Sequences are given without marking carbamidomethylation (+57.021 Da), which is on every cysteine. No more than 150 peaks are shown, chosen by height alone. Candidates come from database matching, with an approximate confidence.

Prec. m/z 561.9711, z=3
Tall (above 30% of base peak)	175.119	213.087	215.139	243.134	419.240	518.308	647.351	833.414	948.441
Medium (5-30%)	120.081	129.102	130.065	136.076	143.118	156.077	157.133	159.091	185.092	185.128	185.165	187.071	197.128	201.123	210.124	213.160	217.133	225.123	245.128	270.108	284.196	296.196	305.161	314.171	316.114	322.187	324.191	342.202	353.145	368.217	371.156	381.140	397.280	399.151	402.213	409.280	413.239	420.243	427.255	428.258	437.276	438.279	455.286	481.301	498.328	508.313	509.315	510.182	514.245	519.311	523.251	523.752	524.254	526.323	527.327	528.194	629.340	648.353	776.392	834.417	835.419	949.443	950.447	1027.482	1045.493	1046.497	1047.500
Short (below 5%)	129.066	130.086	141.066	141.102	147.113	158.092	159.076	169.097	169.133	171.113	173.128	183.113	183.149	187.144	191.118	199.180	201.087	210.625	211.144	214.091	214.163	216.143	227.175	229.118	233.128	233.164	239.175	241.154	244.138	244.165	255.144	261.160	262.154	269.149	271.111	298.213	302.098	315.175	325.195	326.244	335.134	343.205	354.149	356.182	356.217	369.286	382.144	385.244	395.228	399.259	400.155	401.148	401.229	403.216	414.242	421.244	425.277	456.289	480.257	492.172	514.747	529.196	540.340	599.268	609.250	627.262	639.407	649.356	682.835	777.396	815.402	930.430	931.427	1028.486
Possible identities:
1. ELVLAIPDGEEVPFR [0.99]
Mods: none
Monoisotopic mass: 1682.8879 Da
Matched intensity: 78%
Protein: Na(+)-translocating NADH-quinone reductase subunit F (nqrF, B6EIC8)
Residues the ladder does not order: E1-L2
What each peak is: 175.119 (y1 +R), 322.187 (y2 +F), 419.240 (y3 +P), 210.124 (y3 2+), 518.308 (y4 +V), 647.351 (y5 +E), 776.392 (y6 +E), 833.414 (y7 +G), 948.441 (y8 +D), 1045.493 (y9 +P), 523.251 (y9 2+), 243.134 (b2 +EL), 342.202 (b3 +V), 455.286 (b4 +L), 526.323 (b5 +A), 639.407 (b6 +I), 158.092 (y1-NH3), 305.161 (y2-NH3), 401.229 (y3-H2O), 402.213 (y3-NH3), 629.340 (y5-H2O), 815.402 (y7-H2O), 930.430 (y8-H2O), 1027.482 (y9-H2O), 514.245 (y9-H2O 2+), 225.123 (b2-H2O), 324.191 (b3-H2O), 437.276 (b4-H2O), 508.313 (b5-H2O), 215.139 (a2), 498.328 (a5), 157.133 (int LA-CO), 159.076 (int GE-CO), 169.133 (int VP-CO), 183.149 (int IP-CO), 185.092 (int PD-CO), 185.128 (int LA), 185.165 (int LV-CO), 187.071 (int GE), 197.128 (int VP), 201.123 (int EV-CO), 211.144 (int IP), 213.087 (int PD), 213.160 (int LV), 217.133 (int PF-CO), 229.118 (int EV), 245.128 (int PF), 270.108 (int PDG), 284.196 (int VLA), 298.213 (int LAI), 302.098 (int DGE), 316.114 (int GEE), 326.244 (int LVL), 397.280 (int LVLA), 399.151 (int PDGE), 528.194 (int PDGEE), 627.262 (int PDGEEV), 120.081 (imm(F)), 210.625 (y3 2+ iso1), 214.091 (int PD iso1), 214.163 (int LV iso1), 216.143 (a2 iso1), 244.138 (b2 iso1), 271.111 (int PDG iso1), 325.195 (b3-H2O iso1), 343.205 (b3 iso1), 400.155 (int PDGE iso1), 403.216 (y3-NH3 iso1), 420.243 (y3 iso1), 421.244 (y3 iso2), 438.279 (b4-H2O iso1), 456.289 (b4 iso1), 509.315 (b5-H2O iso1), 514.747 (y9-H2O 2+ iso1), 519.311 (y4 iso1), 523.752 (y9 2+ iso1), 524.254 (y9 2+ iso2), 527.327 (b5 iso1), 529.196 (int PDGEE iso1), 648.353 (y5 iso1), 649.356 (y5 iso2), 777.396 (y6 iso1), 834.417 (y7 iso1), 835.419 (y7 iso2), 931.427 (y8-H2O iso1), 949.443 (y8 iso1), 950.447 (y8 iso2), 1028.486 (y9-H2O iso1), 1046.497 (y9 iso1), 1047.500 (y9 iso2)

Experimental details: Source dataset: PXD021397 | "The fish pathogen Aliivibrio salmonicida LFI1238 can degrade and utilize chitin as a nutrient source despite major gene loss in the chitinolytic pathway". Sample from Aliivibrio salmonicida LFI1238. Recorded for this sample: strain: LFI1238; medium: minimal medium with 1% beta-chitin as sole carbon source; time: mid-exponential phase. Digestion was done with trypsin. Data were collected with HCD fragmentation on Q Exactive.